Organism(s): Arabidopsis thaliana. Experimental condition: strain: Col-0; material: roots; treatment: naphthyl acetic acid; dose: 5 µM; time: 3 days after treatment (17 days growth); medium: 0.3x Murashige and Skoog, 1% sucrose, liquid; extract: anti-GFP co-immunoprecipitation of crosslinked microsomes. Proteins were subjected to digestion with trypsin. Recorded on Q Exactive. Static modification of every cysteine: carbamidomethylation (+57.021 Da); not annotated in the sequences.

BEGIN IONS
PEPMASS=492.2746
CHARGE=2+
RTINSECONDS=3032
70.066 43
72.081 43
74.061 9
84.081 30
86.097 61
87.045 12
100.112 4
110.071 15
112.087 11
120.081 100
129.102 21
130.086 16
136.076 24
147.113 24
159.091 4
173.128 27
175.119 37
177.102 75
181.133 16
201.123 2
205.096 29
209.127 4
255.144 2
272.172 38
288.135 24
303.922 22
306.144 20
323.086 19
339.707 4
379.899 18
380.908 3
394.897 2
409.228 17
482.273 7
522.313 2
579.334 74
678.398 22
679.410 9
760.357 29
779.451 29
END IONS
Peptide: GFTVGLHPR, probability 99%
Modifications: none; Formula: C45H70N14O11; Intensity explained: 72%; Backbone bonds with an ion: 7 of 8; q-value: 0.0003; Precursor neutral mass: 982.535 Da
Explained peaks: 70.07 (imm(P)), 72.08 (imm(V)), 74.06 (imm(T)), 86.10 (imm(L/I)), 110.07 (imm(H)), 112.09 (imm(R-NH3)), 120.08 (imm(F)), 173.13 (internal TV-CO), 175.12 (y1), 177.10 (a2), 201.12 (internal TV), 205.10 (b2), 255.14 (y2-NH3), 272.17 (y2), 288.14 (b3-H2O), 306.14 (b3), 339.71 (y6^2), 409.23 (y3), 522.31 (y4), 579.33 (y5), 678.40 (y6), 779.45 (y7)